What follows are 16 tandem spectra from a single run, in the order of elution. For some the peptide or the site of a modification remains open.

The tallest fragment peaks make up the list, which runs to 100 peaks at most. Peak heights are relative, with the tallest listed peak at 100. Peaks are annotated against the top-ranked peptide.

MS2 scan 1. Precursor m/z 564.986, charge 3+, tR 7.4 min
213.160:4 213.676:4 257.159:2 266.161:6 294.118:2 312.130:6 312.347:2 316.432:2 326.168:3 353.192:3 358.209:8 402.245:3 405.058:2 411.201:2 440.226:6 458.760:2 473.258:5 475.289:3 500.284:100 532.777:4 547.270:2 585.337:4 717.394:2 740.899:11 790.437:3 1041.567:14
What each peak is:
mz,ion
1041.567,y8
740.899,y12++
440.226,internal SSHK
312.130,internal SSH
213.160,b2
585.337,y9++
475.289,y3
790.437,y13++
353.192,internal SHK
717.394,y5
294.118,internal SSH-H2O
411.201,internal VSSH
Hits: {"LVSSHKPVQNQK(+72.02)QK": "40%", "something unlisted": "60%"}

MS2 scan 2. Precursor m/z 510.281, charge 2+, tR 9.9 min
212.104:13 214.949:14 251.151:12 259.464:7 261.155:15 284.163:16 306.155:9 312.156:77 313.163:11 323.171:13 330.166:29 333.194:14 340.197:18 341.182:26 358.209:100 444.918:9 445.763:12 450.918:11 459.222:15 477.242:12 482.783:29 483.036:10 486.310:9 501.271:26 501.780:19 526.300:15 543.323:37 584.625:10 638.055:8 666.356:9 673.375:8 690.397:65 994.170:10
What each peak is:
mz,ion
358.209,y3
312.156,b2-H2O
690.397,y6
543.323,y5
330.166,b2
341.182,y3-NH3
501.271,p-H2O++
340.197,y3-H2O
526.300,y5-NH3
459.222,b3-H2O
261.155,y2
333.194,internal FGK
323.171,b5-NH3++
212.104,internal PN
477.242,b3
445.763,y7++
486.310,y4
673.375,y6-NH3
Hits: {"EK(+72.02)FGKPNK": "75%", "something unlisted": "25%"}

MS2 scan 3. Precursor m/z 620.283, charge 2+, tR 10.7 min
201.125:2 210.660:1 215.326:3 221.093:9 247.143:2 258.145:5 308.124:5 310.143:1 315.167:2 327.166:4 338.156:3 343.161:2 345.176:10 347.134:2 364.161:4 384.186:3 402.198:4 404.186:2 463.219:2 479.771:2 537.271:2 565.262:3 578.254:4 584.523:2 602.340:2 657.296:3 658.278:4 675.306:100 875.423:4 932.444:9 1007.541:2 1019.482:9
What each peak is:
mz,ion
675.306,y7
345.176,internal SGK(+72.02)
221.093,b2
932.444,y9
1019.482,y10
258.145,internal GK(+72.02)
308.124,b3
658.278,y7-NH3
578.254,y6
327.166,internal SGK(+72.02)-H2O
875.423,y8
657.296,y7-H2O
338.156,y7++
565.262,b5
404.186,y4
537.271,a5
347.134,b4-H2O
Hits: {"GYSGK(+72.02)PSSGGDR": "90%"}

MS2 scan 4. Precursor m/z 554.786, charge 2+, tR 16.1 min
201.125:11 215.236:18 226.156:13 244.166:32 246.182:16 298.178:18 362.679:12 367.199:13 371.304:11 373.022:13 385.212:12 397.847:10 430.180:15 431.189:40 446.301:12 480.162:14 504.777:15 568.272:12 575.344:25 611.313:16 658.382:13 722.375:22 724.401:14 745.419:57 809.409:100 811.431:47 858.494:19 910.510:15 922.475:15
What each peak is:
mz,ion
809.409,y6
575.344,y4
722.375,y5
858.494,y7-CH4SO
246.182,y2
922.475,y7
658.382,y5-CH4SO
446.301,y3
Hits: {"GEISM(+15.99)EK(+72.02)VK": "90%"}

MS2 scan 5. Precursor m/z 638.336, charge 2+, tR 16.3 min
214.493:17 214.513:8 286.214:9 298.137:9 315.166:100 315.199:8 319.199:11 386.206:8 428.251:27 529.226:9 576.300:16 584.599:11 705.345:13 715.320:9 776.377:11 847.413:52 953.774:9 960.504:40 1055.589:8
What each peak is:
mz,ion
315.166,b3
847.413,y7
960.504,y8
428.251,b4
576.300,y4
298.137,b3-NH3
Hits: {"GKELEAADK(+72.02)NK selected as M+1": "30%", "GKELEAADKNK(+72.02) selected as M+1": "10%", "something unlisted": "60%"}

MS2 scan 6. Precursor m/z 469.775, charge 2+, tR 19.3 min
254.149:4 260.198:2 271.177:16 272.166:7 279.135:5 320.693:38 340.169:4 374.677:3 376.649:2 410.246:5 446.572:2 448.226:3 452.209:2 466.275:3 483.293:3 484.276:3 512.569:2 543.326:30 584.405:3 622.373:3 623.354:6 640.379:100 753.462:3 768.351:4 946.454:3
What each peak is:
mz,ion
640.379,y5
320.693,y5++
543.326,y4
272.166,y4++
623.354,y5-NH3
753.462,y6
Hits: {"GGALPPAK(+72.02)R": "40%", "something unlisted": "60%"}

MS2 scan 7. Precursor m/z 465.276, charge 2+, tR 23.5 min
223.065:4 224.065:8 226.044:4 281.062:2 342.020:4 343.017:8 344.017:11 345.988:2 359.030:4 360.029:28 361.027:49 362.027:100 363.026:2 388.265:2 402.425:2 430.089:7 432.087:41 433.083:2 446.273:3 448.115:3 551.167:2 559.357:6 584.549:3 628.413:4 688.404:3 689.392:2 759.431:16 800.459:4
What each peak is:
mz,ion
759.431,y6
559.357,y4
688.404,y5
446.273,y3
Hits: {"AVAELK(+72.02)AR": "35%", "something unlisted": "65%"}

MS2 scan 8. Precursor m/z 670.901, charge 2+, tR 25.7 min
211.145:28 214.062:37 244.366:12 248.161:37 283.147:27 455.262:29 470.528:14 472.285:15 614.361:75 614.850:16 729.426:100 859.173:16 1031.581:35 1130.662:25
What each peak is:
mz,ion
729.426,y6
614.361,y11++
1031.581,y9
211.145,b2
1130.662,y10
Hits: {"LPVSSKPGK(+72.02)ISR": "35%", "something unlisted": "65%"}

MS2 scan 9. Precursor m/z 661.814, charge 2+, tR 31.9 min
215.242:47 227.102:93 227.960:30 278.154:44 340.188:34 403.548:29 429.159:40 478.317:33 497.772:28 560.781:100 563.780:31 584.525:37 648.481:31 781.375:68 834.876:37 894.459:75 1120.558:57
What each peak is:
mz,ion
560.781,y9++
227.102,internal PE
894.459,y7
781.375,y6
1120.558,y9
278.154,y2
429.159,b4
340.188,internal PEL
Hits: {"SDPELSK(+72.02)SEMK": "35%", "something unlisted": "65%"}

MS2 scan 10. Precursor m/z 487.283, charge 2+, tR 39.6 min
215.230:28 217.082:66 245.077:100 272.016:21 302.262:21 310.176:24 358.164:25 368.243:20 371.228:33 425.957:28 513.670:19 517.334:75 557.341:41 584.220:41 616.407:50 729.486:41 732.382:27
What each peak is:
mz,ion
245.077,b2
517.334,y4
217.082,a2
616.407,y5
729.486,y6
371.228,internal VAK(+72.02)
358.164,b3
Hits: {"DELVAK(+72.02)VK": "35%", "something unlisted": "65%"}

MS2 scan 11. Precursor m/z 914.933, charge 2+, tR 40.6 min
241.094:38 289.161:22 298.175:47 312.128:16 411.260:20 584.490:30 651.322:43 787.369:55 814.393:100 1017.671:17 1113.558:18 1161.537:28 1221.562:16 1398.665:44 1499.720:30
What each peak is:
mz,ion
814.393,y6
1398.665,y12
651.322,y5
241.094,b3-H2O
1499.720,y13
1161.537,b12-NH3
289.161,y2
1113.558,y8
312.128,b4-H2O
Hits: {"NGSATGGGNK(+72.02)VYSFQNR": "40%", "something unlisted": "60%"}

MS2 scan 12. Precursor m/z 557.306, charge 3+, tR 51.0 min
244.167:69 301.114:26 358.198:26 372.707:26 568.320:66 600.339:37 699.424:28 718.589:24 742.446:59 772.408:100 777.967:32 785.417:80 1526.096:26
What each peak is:
mz,ion
772.408,b6
785.417,y7
244.167,y2
568.320,b4
600.339,y5
358.198,b5++
301.114,internal GQD
Hits: {"RPK(+72.02)NFGIGQDIQPK": "40%", "something unlisted": "60%"}

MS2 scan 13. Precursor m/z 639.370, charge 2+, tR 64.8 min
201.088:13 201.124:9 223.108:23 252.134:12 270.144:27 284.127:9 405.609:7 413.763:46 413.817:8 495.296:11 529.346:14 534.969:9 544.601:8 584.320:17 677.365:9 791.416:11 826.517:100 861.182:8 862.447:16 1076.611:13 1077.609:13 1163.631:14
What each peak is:
mz,ion
826.517,y6
413.763,y6++
270.144,b3-H2O
1163.631,y9
529.346,y4
1077.609,y8 iso1
1076.611,y8
495.296,y7++
201.124,b2
Hits: {"LSSYPK(+72.02)QILR selected as M+1": "90%"}

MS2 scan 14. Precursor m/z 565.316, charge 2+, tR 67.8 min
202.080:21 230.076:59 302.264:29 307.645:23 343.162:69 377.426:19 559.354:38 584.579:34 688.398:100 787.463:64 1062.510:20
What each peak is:
mz,ion
688.398,y5
343.162,b3
787.463,y6
230.076,b2
559.354,y4
202.080,a2
Hits: {"NDLVEALK(+72.02)R": "75%", "something unlisted": "25%"}

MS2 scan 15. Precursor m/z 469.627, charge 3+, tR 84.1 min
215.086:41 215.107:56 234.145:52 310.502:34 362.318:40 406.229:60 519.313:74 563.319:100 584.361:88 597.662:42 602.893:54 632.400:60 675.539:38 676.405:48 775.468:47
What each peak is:
mz,ion
563.319,b4
519.313,y5
406.229,y4
632.400,y6
234.145,y2
676.405,b5
775.468,b6
Hits: {"KFSK(+72.02)LVLLTASK": "50%", "K(+72.02)FSKLVLLTASK": "20%", "something unlisted": "30%"}

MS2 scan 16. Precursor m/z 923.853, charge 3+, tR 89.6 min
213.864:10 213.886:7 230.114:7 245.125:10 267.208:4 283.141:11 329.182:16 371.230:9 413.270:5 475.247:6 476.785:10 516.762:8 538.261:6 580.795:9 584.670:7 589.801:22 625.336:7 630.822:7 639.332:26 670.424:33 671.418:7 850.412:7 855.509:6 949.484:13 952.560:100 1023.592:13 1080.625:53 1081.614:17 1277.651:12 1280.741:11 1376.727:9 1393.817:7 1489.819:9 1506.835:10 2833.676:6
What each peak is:
mz,ion
1080.625,y10
639.332,b11++
1277.651,b11
1280.741,y11
1376.727,b12
371.230,internal SLGL
1489.819,b13
630.822,b11-NH3++
1393.817,y12
Hits: {"RRPVHSSC(+57.02)IPSVLK(+72.02)PVEPSLGLLR": "40%", "something unlisted": "60%"}

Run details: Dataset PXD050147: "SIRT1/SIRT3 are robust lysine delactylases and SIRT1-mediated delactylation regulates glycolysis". Sample species: Homo sapiens. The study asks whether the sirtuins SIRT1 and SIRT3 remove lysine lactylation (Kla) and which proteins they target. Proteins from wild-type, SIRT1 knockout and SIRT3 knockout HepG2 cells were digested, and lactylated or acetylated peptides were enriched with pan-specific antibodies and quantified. HepG2 cell lysates were digested in solution with trypsin. Peptides were enriched with pan anti-Kla or pan anti-Kac antibody beads in NETN buffer, eluted with 0.1% TFA, and analysed label-free on a Q Exactive HF. Experimental condition: strain: HepG2; material: cells; health: hepatoblastoma; genotype: SIRT1 knockout; extract: lysine lactylation peptide enrichment (pan anti-Kla). Peptides were generated by digestion with trypsin. Mass spectrometer Q Exactive HF, fragmentation HCD.